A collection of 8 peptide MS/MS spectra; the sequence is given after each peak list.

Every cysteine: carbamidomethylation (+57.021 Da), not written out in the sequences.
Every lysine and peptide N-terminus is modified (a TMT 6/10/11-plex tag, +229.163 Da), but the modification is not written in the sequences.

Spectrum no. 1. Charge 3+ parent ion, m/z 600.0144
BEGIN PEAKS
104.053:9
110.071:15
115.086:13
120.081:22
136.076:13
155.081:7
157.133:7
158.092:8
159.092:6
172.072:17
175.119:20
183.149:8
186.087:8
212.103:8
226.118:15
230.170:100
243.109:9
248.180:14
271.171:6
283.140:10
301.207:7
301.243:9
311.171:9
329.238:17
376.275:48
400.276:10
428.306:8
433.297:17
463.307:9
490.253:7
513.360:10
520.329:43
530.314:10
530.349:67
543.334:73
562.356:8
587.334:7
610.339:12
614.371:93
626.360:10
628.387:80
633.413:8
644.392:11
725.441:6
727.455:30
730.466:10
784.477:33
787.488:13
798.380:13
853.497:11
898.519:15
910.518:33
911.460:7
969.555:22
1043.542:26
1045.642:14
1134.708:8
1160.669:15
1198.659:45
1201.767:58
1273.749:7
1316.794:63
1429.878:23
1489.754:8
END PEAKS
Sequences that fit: {"AVLDPQGLMNPGK": "high"}
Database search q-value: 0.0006
Matched peaks:
BEGIN PEAKS
104.053:9 M immonium
110.071:15 ?
115.086:13 ?
120.081:22 ?
136.076:13 ?
155.081:7 ?
157.133:7 ?
158.092:8 ?
159.092:6 ?
172.072:17 ?
175.119:20 ?
183.149:8 ?
186.087:8 ?
212.103:8 ?
226.118:15 ?
230.170:100 tag ion
243.109:9 ?
248.180:14 ?
271.171:6 ?
283.140:10 internal-PQG
301.207:7 b1+
301.243:9 ?
311.171:9 ?
329.238:17 ?
376.275:48 y1+
400.276:10 b2+
428.306:8 ?
433.297:17 y2+
463.307:9 ?
490.253:7 ?
513.360:10 b3+
520.329:43 ?
530.314:10 ?
530.349:67 y3+
543.334:73 ?
562.356:8 ?
587.334:7 ?
610.339:12 ?
614.371:93 ?
626.360:10 ?
628.387:80 b4+
633.413:8 ?
644.392:11 y4+
725.441:6 b5+
727.455:30 ?
730.466:10 ?
784.477:33 ?
787.488:13 ?
798.380:13 ?
853.497:11 b6+
898.519:15 ?
910.518:33 b7+
911.460:7 ?
969.555:22 ?
1043.542:26 ?
1045.642:14 ?
1134.708:8 ?
1160.669:15 ?
1198.659:45 ?
1201.767:58 ?
1273.749:7 ?
1316.794:63 ?
1429.878:23 ?
1489.754:8 ?
END PEAKS

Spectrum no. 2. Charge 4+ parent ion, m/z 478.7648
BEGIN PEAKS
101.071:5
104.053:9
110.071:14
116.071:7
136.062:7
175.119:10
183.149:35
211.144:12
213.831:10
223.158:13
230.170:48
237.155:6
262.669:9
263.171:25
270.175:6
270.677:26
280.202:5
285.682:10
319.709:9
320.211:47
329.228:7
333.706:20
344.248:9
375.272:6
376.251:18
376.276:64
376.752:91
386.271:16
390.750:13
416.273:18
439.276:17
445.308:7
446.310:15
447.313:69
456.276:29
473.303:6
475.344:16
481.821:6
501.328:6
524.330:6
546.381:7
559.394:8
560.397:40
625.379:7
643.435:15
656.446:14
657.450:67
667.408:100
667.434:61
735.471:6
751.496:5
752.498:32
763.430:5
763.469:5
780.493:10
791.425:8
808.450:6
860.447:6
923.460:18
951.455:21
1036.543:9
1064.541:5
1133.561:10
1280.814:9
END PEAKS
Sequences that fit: {"RFEECISQSAVK": "fairly high"}
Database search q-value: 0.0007
Matched peaks:
BEGIN PEAKS
101.071:5 Q immonium
104.053:9 ?
110.071:14 ?
116.071:7 ?
136.062:7 ?
175.119:10 ?
183.149:35 ?
211.144:12 ?
213.831:10 ?
223.158:13 ?
230.170:48 tag ion
237.155:6 ?
262.669:9 ?
263.171:25 ?
270.175:6 ?
270.677:26 ?
280.202:5 ?
285.682:10 ?
319.709:9 ?
320.211:47 ?
329.228:7 ?
333.706:20 ?
344.248:9 ?
375.272:6 ?
376.251:18 ?
376.276:64 y1+
376.752:91 ?
386.271:16 b1+
390.750:13 ?
416.273:18 ?
439.276:17 ?
445.308:7 ?
446.310:15 ?
447.313:69 ?
456.276:29 ?
473.303:6 ?
475.344:16 y2+
481.821:6 ?
501.328:6 ?
524.330:6 ?
546.381:7 y3+
559.394:8 ?
560.397:40 ?
625.379:7 ?
643.435:15 ?
656.446:14 ?
657.450:67 ?
667.408:100 ?
667.434:61 ?
735.471:6 ?
751.496:5 ?
752.498:32 ?
763.430:5 a4+
763.469:5 ?
780.493:10 ?
791.425:8 b4+
808.450:6 ?
860.447:6 ?
923.460:18 a5+
951.455:21 b5+
1036.543:9 a6+
1064.541:5 b6+
1133.561:10 b7-H2O+
1280.814:9 ?
END PEAKS

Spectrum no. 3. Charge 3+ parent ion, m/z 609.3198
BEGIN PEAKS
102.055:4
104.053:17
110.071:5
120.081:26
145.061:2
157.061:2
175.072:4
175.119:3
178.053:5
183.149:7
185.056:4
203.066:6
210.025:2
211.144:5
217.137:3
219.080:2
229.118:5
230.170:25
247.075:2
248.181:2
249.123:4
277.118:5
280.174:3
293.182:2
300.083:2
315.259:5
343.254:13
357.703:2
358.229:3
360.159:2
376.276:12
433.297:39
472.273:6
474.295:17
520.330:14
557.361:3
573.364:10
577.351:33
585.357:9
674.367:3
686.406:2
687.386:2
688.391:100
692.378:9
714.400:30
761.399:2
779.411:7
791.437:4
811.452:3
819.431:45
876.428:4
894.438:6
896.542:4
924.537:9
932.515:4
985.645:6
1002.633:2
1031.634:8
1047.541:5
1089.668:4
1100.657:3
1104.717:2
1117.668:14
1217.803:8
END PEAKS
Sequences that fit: {"IMVDMLDSDGSGK": "high"}
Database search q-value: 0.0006
Matched peaks:
BEGIN PEAKS
102.055:4 ?
104.053:17 M immonium
110.071:5 ?
120.081:26 ?
145.061:2 internal-GS
157.061:2 ?
175.072:4 internal-DS-CO
175.119:3 ?
178.053:5 ?
183.149:7 ?
185.056:4 internal-DS-H2O
203.066:6 internal-DS
210.025:2 ?
211.144:5 ?
217.137:3 ?
219.080:2 internal-DM-CO
229.118:5 internal-LD
230.170:25 tag ion
247.075:2 internal-DM
248.181:2 ?
249.123:4 ?
277.118:5 ?
280.174:3 y4-H2O++
293.182:2 ?
300.083:2 ?
315.259:5 a1+
343.254:13 b1+
357.703:2 ?
358.229:3 ?
360.159:2 internal-DML
376.276:12 y1+
433.297:39 y2+
472.273:6 ?
474.295:17 b2+
520.330:14 y3+
557.361:3 ?
573.364:10 b3+
577.351:33 y4+
585.357:9 ?
674.367:3 y5-H2O+
686.406:2 ?
687.386:2 ?
688.391:100 b4+
692.378:9 y5+
714.400:30 ?
761.399:2 y6-H2O+
779.411:7 y6+
791.437:4 a5+
811.452:3 ?
819.431:45 b5+
876.428:4 y7-H2O+
894.438:6 y7+
896.542:4 ?
924.537:9 ?
932.515:4 b6+
985.645:6 ?
1002.633:2 ?
1031.634:8 ?
1047.541:5 b7+
1089.668:4 ?
1100.657:3 ?
1104.717:2 ?
1117.668:14 ?
1217.803:8 ?
END PEAKS

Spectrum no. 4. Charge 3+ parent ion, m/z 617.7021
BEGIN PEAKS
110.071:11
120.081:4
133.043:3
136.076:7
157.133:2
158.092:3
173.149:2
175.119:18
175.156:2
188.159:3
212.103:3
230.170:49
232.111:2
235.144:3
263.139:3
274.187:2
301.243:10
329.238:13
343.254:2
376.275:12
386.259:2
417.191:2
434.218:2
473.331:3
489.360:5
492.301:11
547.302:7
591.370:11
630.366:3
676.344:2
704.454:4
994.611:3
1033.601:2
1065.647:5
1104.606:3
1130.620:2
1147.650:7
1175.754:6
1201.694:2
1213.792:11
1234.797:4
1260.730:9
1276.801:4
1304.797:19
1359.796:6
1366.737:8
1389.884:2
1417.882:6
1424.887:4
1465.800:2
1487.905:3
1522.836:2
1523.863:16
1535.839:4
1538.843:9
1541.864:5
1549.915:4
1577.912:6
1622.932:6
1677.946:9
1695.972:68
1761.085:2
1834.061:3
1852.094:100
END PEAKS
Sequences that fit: {"VYVINKEICVR": "high"}
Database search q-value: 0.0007
Matched peaks:
BEGIN PEAKS
110.071:11 ?
120.081:4 ?
133.043:3 C(cam) immonium
136.076:7 Y immonium
157.133:2 ?
158.092:3 y1-NH3+
173.149:2 ?
175.119:18 y1+
175.156:2 ?
188.159:3 ?
212.103:3 ?
230.170:49 tag ion
232.111:2 ?
235.144:3 ?
263.139:3 ?
274.187:2 y2+
301.243:10 a1+
329.238:13 b1+
343.254:2 ?
376.275:12 ?
386.259:2 ?
417.191:2 y3-NH3+
434.218:2 y3+
473.331:3 ?
489.360:5 ?
492.301:11 b2+
547.302:7 y4+
591.370:11 b3+
630.366:3 ?
676.344:2 y5+
704.454:4 b4+
994.611:3 ?
1033.601:2 y6+
1065.647:5 ?
1104.606:3 ?
1130.620:2 y7-NH3+
1147.650:7 y7+
1175.754:6 b6+
1201.694:2 ?
1213.792:11 ?
1234.797:4 ?
1260.730:9 y8+
1276.801:4 a7+
1304.797:19 b7+
1359.796:6 y9+
1366.737:8 ?
1389.884:2 a8+
1417.882:6 b8+
1424.887:4 ?
1465.800:2 ?
1487.905:3 ?
1522.836:2 ?
1523.863:16 ?
1535.839:4 ?
1538.843:9 ?
1541.864:5 ?
1549.915:4 a9+
1577.912:6 b9+
1622.932:6 ?
1677.946:9 ?
1695.972:68 ?
1761.085:2 ?
1834.061:3 ?
1852.094:100 ?
END PEAKS

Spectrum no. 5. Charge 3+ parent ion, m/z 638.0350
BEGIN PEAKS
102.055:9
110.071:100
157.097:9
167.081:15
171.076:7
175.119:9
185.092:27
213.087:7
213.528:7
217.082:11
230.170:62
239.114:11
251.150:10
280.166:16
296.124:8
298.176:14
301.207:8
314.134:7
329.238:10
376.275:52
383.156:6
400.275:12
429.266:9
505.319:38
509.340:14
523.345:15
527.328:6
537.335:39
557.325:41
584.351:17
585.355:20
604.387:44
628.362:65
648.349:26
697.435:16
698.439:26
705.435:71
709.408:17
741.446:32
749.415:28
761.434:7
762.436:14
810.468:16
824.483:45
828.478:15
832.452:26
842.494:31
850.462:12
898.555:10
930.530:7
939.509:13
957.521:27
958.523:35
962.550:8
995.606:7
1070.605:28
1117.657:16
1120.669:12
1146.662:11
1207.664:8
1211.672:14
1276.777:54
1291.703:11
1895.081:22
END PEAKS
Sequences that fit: {"AQQALSELHTVEK": "high"}
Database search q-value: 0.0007
Matched peaks:
BEGIN PEAKS
102.055:9 E immonium
110.071:100 H immonium
157.097:9 ?
167.081:15 ?
171.076:7 ?
175.119:9 ?
185.092:27 ?
213.087:7 ?
213.528:7 ?
217.082:11 internal-SE
230.170:62 tag ion
239.114:11 internal-HT
251.150:10 internal-LH
280.166:16 ?
296.124:8 ?
298.176:14 ?
301.207:8 b1+
314.134:7 ?
329.238:10 ?
376.275:52 y1+
383.156:6 ?
400.275:12 ?
429.266:9 b2+
505.319:38 y2+
509.340:14 ?
523.345:15 ?
527.328:6 ?
537.335:39 ?
557.325:41 b3+
584.351:17 ?
585.355:20 ?
604.387:44 y3+
628.362:65 b4+
648.349:26 ?
697.435:16 ?
698.439:26 ?
705.435:71 y4+
709.408:17 ?
741.446:32 b5+
749.415:28 ?
761.434:7 ?
762.436:14 ?
810.468:16 b6-H2O+
824.483:45 y5-H2O+
828.478:15 b6+
832.452:26 ?
842.494:31 y5+
850.462:12 ?
898.555:10 ?
930.530:7 ?
939.509:13 b7-H2O+
957.521:27 b7+
958.523:35 ?
962.550:8 ?
995.606:7 ?
1070.605:28 b8+
1117.657:16 ?
1120.669:12 ?
1146.662:11 ?
1207.664:8 b9+
1211.672:14 ?
1276.777:54 ?
1291.703:11 ?
1895.081:22 ?
END PEAKS

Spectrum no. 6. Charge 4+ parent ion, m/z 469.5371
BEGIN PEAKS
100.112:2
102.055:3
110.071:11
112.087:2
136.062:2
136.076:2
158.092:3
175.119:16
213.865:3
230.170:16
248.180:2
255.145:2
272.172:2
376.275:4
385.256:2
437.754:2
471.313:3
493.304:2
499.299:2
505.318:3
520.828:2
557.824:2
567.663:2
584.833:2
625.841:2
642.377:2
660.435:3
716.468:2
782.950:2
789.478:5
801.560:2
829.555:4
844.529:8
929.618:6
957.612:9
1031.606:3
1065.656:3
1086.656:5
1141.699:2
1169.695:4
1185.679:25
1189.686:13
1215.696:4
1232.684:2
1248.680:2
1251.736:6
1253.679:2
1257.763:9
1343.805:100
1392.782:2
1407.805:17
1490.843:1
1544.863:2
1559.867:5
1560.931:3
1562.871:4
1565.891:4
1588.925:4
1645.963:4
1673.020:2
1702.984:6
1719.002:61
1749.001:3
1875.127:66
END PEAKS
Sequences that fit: {"GKAELEEQKR": "fairly high"}
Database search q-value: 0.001
Matched peaks:
BEGIN PEAKS
100.112:2 ?
102.055:3 E immonium
110.071:11 ?
112.087:2 R-NH3 immonium
136.062:2 ?
136.076:2 ?
158.092:3 y1-NH3+
175.119:16 y1+
213.865:3 ?
230.170:16 tag ion
248.180:2 ?
255.145:2 ?
272.172:2 ?
376.275:4 ?
385.256:2 ?
437.754:2 ?
471.313:3 ?
493.304:2 ?
499.299:2 ?
505.318:3 ?
520.828:2 ?
557.824:2 ?
567.663:2 ?
584.833:2 ?
625.841:2 ?
642.377:2 ?
660.435:3 y3+
716.468:2 ?
782.950:2 ?
789.478:5 y4+
801.560:2 ?
829.555:4 ?
844.529:8 b4+
929.618:6 a5+
957.612:9 b5+
1031.606:3 y6+
1065.656:3 ?
1086.656:5 b6+
1141.699:2 ?
1169.695:4 ?
1185.679:25 ?
1189.686:13 ?
1215.696:4 b7+
1232.684:2 ?
1248.680:2 ?
1251.736:6 ?
1253.679:2 ?
1257.763:9 ?
1343.805:100 ?
1392.782:2 ?
1407.805:17 ?
1490.843:1 ?
1544.863:2 ?
1559.867:5 ?
1560.931:3 ?
1562.871:4 ?
1565.891:4 ?
1588.925:4 ?
1645.963:4 ?
1673.020:2 ?
1702.984:6 ?
1719.002:61 ?
1749.001:3 ?
1875.127:66 precursor+
END PEAKS

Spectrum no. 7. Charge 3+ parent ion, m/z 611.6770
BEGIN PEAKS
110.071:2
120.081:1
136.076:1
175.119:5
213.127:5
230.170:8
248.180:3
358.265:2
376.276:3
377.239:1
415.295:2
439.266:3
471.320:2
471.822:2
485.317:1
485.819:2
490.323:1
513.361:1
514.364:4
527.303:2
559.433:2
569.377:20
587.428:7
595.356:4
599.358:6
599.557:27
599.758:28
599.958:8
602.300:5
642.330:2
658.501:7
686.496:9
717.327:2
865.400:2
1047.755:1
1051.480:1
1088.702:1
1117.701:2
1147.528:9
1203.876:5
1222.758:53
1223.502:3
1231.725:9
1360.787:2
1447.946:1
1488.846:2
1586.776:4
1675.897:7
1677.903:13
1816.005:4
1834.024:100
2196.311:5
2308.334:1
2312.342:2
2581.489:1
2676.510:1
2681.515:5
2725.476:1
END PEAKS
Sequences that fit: {"KVPWFDQQNGR": "fairly high"}
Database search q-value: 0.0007
Matched peaks:
BEGIN PEAKS
110.071:2 ?
120.081:1 F immonium
136.076:1 ?
175.119:5 y1+
213.127:5 ?
230.170:8 tag ion
248.180:3 ?
358.265:2 ?
376.276:3 ?
377.239:1 ?
415.295:2 ?
439.266:3 ?
471.320:2 ?
471.822:2 ?
485.317:1 b4++
485.819:2 ?
490.323:1 ?
513.361:1 ?
514.364:4 ?
527.303:2 ?
559.433:2 a1+
569.377:20 ?
587.428:7 b1+
595.356:4 ?
599.358:6 ?
599.557:27 ?
599.758:28 ?
599.958:8 ?
602.300:5 y5+
642.330:2 ?
658.501:7 a2+
686.496:9 b2+
717.327:2 y6+
865.400:2 ?
1047.755:1 ?
1051.480:1 ?
1088.702:1 ?
1117.701:2 ?
1147.528:9 y9+
1203.876:5 ?
1222.758:53 ?
1223.502:3 ?
1231.725:9 b6+
1360.787:2 ?
1447.946:1 ?
1488.846:2 ?
1586.776:4 ?
1675.897:7 ?
1677.903:13 ?
1816.005:4 ?
1834.024:100 ?
2196.311:5 ?
2308.334:1 ?
2312.342:2 ?
2581.489:1 ?
2676.510:1 ?
2681.515:5 ?
2725.476:1 ?
END PEAKS

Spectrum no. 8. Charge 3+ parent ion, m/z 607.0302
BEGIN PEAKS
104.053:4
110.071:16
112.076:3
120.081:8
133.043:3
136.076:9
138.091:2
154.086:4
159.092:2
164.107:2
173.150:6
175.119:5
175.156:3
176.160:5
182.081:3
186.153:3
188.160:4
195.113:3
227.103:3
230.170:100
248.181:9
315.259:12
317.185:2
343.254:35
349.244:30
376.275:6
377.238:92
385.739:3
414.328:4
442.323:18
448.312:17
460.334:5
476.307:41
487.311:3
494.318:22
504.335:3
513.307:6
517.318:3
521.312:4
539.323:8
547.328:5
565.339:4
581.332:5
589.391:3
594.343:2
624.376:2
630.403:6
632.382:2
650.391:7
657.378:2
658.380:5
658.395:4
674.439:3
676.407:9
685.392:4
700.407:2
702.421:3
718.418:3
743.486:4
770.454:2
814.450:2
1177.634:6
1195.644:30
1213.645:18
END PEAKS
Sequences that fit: {"SISLLCLEGLQK": "fairly high"}
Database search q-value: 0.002
Matched peaks:
BEGIN PEAKS
104.053:4 ?
110.071:16 ?
112.076:3 ?
120.081:8 ?
133.043:3 C(cam) immonium
136.076:9 ?
138.091:2 ?
154.086:4 ?
159.092:2 ?
164.107:2 ?
173.150:6 ?
175.119:5 ?
175.156:3 ?
176.160:5 ?
182.081:3 ?
186.153:3 ?
188.160:4 ?
195.113:3 ?
227.103:3 ?
230.170:100 tag ion
248.181:9 ?
315.259:12 ?
317.185:2 ?
343.254:35 ?
349.244:30 ?
376.275:6 y1+
377.238:92 ?
385.739:3 ?
414.328:4 ?
442.323:18 ?
448.312:17 ?
460.334:5 ?
476.307:41 ?
487.311:3 y2-NH3+
494.318:22 ?
504.335:3 y2+
513.307:6 ?
517.318:3 b3+
521.312:4 ?
539.323:8 ?
547.328:5 ?
565.339:4 ?
581.332:5 ?
589.391:3 ?
594.343:2 ?
624.376:2 ?
630.403:6 b4+
632.382:2 ?
650.391:7 ?
657.378:2 ?
658.380:5 ?
658.395:4 ?
674.439:3 y4+
676.407:9 ?
685.392:4 ?
700.407:2 ?
702.421:3 ?
718.418:3 ?
743.486:4 b5+
770.454:2 ?
814.450:2 ?
1177.634:6 ?
1195.644:30 ?
1213.645:18 ?
END PEAKS

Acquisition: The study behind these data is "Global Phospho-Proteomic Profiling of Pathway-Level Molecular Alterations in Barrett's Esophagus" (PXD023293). In terms of species, the sample is from Homo sapiens. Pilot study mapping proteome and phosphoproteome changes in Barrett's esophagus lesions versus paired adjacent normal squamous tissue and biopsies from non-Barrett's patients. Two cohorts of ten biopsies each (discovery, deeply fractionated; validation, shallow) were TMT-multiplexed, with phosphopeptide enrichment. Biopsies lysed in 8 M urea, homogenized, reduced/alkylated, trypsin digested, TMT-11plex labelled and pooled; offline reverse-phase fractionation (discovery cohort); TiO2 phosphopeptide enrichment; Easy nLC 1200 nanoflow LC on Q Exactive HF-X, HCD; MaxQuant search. Protease: trypsin. Spectra from Q Exactive HF-X. Fragment m/z values are singly charged equivalents where a charge could be assigned, and as recorded otherwise.